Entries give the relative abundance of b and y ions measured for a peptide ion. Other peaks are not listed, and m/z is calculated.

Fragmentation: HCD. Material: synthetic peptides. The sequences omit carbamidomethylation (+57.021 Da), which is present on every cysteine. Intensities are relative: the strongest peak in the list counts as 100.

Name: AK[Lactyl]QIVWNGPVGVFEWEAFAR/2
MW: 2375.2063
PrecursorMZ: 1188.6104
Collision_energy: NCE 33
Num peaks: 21
175.1190 15 y1
246.1561 9 y2
272.1605 74 b2
393.2245 7 y3
400.2191 100 b3
464.2616 24 y4
513.3031 45 b4
593.3042 7 y5
612.3715 14 b5
779.3835 23 y6
798.4509 7 b6
908.4261 10 y7
1055.4945 29 y8
1154.5629 7 y9
1211.5844 33 y10
1407.7056 36 y12
1464.7271 76 y13
1578.7699 52 y14
1764.8492 62 y15
1863.9177 19 y16
1977.0017 6 y17

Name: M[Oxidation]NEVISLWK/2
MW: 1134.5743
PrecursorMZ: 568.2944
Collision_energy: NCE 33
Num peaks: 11
147.1128 62 y1
262.0856 71 b2
333.1921 98 y2
391.1282 54 b3
446.2762 20 y3
490.1966 19 b4
533.3082 87 y4
646.3923 100 y5
745.4607 68 y6
874.5033 44 y7
988.5462 22 y8

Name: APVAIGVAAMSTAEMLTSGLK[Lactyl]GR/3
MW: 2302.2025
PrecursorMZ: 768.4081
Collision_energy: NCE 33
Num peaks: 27
169.0972 9 b2
175.1190 7 y1
232.1404 24 y2
268.1656 16 b3
339.2027 19 b4
432.2565 19 y3
452.2867 11 b5
509.3082 5 b6
517.7868 8 y9^2
545.3406 12 y4
602.3621 51 y5
608.3766 16 b7
617.8267 2 y11^2
679.4138 17 b8
689.3940 62 y6
750.4509 28 b9
790.4418 100 y7
881.4913 15 b10
903.5258 43 y8
968.5234 4 b11
1034.5663 21 y9
1140.6082 2 b13
1163.6089 15 y10
1234.6460 4 y11
1269.6508 15 b14
1335.6937 3 y12
1422.7257 3 y13

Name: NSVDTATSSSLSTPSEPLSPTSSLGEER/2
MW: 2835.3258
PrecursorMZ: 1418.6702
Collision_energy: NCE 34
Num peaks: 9
175.1190 37 y1
202.0822 20 b2
301.1506 16 b3
304.1616 16 y2
975.4742 71 y9
1062.5062 40 y10
1272.6431 86 y12
1585.7704 100 y15
1774.8341 21 b18

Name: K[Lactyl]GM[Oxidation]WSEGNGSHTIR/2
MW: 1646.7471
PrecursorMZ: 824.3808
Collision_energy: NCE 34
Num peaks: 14
175.1190 36 y1
258.1448 50 b2
288.2030 9 y2
389.2507 20 y3
405.1802 51 b3
526.3096 14 y4
613.3416 6 y5
670.3631 15 y6
784.4060 16 y7
841.4275 72 y8
970.4701 44 y9
1057.5021 100 y10
1243.5814 61 y11
1447.6383 8 y13

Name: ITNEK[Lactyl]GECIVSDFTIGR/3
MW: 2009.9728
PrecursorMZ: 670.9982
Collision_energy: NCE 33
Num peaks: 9
175.1190 89 y1
215.1390 48 b2
422.7060 14 b7^2
458.2245 16 b4
593.3406 45 y5
708.3675 17 y6
795.3995 100 y7
844.4047 14 b7
894.4680 47 y8

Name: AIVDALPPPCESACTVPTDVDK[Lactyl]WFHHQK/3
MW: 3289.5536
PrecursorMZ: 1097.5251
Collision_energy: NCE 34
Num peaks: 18
147.1128 5 y1
185.1284 68 b2
275.1714 13 y2
284.1969 18 b3
399.2238 61 b4
412.2303 62 y3
470.2609 100 b5
549.2892 55 y4
583.3450 10 b6
696.3576 27 y5
805.3915 25 y12^2
882.4370 28 y6
1082.5530 44 y7
1197.5800 20 y8
1296.6484 25 y9
1411.6753 12 y10
1609.7758 79 y12
1809.8918 9 y14

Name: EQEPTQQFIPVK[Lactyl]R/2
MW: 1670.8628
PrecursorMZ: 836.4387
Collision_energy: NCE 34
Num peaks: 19
175.1190 11 y1
258.1085 9 b2
375.2350 5 y2
387.1510 2 b3
474.3035 2 y3
544.3166 1 y8^2
571.3562 100 y4
643.3668 6 y10^2
684.4403 18 y5
713.3101 3 b6
831.5087 27 y6
841.3687 1 b7
959.5673 26 y7
988.4371 1 b8
1087.6259 11 y8
1101.5211 1 b9
1188.6736 8 y9
1285.7263 44 y10
1414.7689 8 y11

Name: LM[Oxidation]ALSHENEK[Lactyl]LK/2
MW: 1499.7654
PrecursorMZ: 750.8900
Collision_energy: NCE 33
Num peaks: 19
147.1128 93 y1
260.1969 34 y2
261.1267 71 b2
332.1638 97 b3
445.2479 9 b4
460.3130 17 y3
485.2536 10 y7^2
528.7697 24 y8^2
585.3117 9 y9^2
620.8303 34 y10^2
669.3389 12 b6
694.3480 24 y11^2
703.3985 27 y5
832.4411 46 y6
969.5000 61 y7
1041.4669 20 b9
1056.5320 100 y8
1169.6161 46 y9
1240.6532 59 y10

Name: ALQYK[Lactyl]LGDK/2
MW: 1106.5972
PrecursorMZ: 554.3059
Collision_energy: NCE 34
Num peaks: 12
147.1128 23 y1
185.1284 39 b2
262.1397 12 y2
313.1870 15 b3
316.6843 5 y5^2
319.1612 62 y3
432.2453 78 y4
462.2453 3 y7^2
632.3614 53 y5
795.4247 100 y6
923.4833 58 y7
1036.5674 4 y8

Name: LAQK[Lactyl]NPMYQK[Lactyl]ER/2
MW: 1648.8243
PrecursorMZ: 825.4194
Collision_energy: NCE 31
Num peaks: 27
175.1190 15 y1
185.1284 10 b2
304.1616 7 y2
313.1870 18 b3
428.2233 6 b7^2
463.7237 1 y6^2
504.2776 11 y3
512.2501 10 y7^2
513.3031 9 b4
569.2715 1 y8^2
627.3461 9 b5
632.3362 11 y4
669.3295 1 y9^2
673.8423 1 b10^2
733.3588 1 y10^2
795.3995 15 y5
855.4393 2 b7
926.4400 7 y6
1018.5026 1 b8
1023.4928 100 y7
1137.5358 39 y8
1146.5612 1 b9
1337.6519 23 y9
1346.6772 3 b10
1465.7104 1 y10
1475.7198 1 b11
1536.7476 1 y11

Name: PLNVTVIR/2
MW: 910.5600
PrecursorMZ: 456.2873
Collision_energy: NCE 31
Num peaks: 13
175.1190 46 y1
211.1441 34 b2
244.6632 1 y4^2
288.2030 4 y2
325.1870 20 b3
387.2714 6 y3
407.7609 1 y7^2
424.2554 3 b4
488.3191 31 y4
525.3031 2 b5
587.3875 18 y5
701.4304 100 y6
814.5145 50 y7

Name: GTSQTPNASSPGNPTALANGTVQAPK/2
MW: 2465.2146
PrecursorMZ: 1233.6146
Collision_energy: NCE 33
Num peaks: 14
147.1128 3 y1
244.1656 18 y2
315.2027 9 y3
443.2613 6 y4
475.2147 4 b5
542.3297 4 y5
700.3988 6 y7
814.4418 7 y8
885.4789 13 y9
998.5629 7 y10
1170.6477 100 y12
1267.7004 20 y13
1438.7649 4 y15
1535.8176 17 y16

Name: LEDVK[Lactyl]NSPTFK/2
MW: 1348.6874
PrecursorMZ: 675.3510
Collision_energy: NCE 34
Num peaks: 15
147.1128 34 y1
243.1339 59 b2
294.1812 19 y2
358.1609 73 b3
395.2289 6 y3
447.2400 6 y7^2
457.2293 3 b4
492.2816 71 y4
579.3137 44 y5
657.3454 4 b5
693.3566 68 y6
893.4727 100 y7
992.5411 29 y8
1107.5681 77 y9
1236.6107 16 y10